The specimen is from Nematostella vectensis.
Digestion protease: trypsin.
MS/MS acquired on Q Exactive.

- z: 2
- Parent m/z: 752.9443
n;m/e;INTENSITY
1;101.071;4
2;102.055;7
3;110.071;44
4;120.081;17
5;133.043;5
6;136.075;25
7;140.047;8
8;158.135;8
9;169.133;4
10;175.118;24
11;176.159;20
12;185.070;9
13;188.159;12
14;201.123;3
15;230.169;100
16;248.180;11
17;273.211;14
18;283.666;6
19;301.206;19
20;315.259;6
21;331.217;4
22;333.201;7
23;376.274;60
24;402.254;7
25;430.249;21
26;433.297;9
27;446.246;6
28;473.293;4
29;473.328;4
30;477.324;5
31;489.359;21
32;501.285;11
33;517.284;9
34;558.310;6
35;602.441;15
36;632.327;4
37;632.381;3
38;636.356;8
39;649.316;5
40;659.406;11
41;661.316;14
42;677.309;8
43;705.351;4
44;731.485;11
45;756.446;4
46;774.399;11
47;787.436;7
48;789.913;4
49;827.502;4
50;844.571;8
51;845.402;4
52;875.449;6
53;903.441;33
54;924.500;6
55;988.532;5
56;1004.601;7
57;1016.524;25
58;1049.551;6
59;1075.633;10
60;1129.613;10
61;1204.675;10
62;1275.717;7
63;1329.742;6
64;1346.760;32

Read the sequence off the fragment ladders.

The precursor at m/z 752.9443 with charge 2+ has a neutral mass of 1503.874 Da.

Here is the y series, read from the C-terminus and starting from water plus a proton (19.018):
y1 376.274: +357.256 = K(+229.16)
y2 489.359: +113.085 = L/I
y3 602.441: +113.082 = L/I
y4 731.485: +129.044 = E
y5 844.571: +113.086 = L/I
y6 1004.601: +160.030 = C(+57.02)
y7 1075.633: +71.032 = A
y8 1204.675: +129.042 = E
Delta mass, final y ion to intact peptide (MH+): 300.21 = A with the terminal +229.16

b series | from N-terminus | start H+ (1.007):
b1 301.206: +300.199 = A with the terminal +229.16
b2 430.249: +129.043 = E
b3 501.285: +71.036 = A
b4 661.316: +160.031 = C(+57.02)
b5 774.399: +113.083 = L/I
b6 903.441: +129.042 = E
b7 1016.524: +113.083 = L/I
b8 1129.613: +113.089 = L/I
Beyond the last b ion, up to the whole peptide (MH+, less water): 357.26 = K(+229.16)

The sequence assigned to this spectrum is [TMT6plex]-AEAC[Carbamidomethyl]LELLK[TMT6plex], and its computed mass is 1503.874 Da. Telling L from I takes more than these masses.

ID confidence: 99%
Fragment matches: imm(E) at 102.055, imm(C(cam)) at 133.043, intact tag at 230.169, a1 at 273.211, b1 at 301.206, y1 at 376.274, a2 at 402.254, b2 at 430.249, a3 at 473.293, y2 at 489.359, b3 at 501.285, y3 at 602.441, b4 at 661.316, y4 at 731.485, b5 at 774.399, y5 at 844.571, a6 at 875.449, b6 at 903.441, a7 at 988.532, y6 at 1004.601, b7 at 1016.524, y7 at 1075.633, b8 at 1129.613, y8 at 1204.675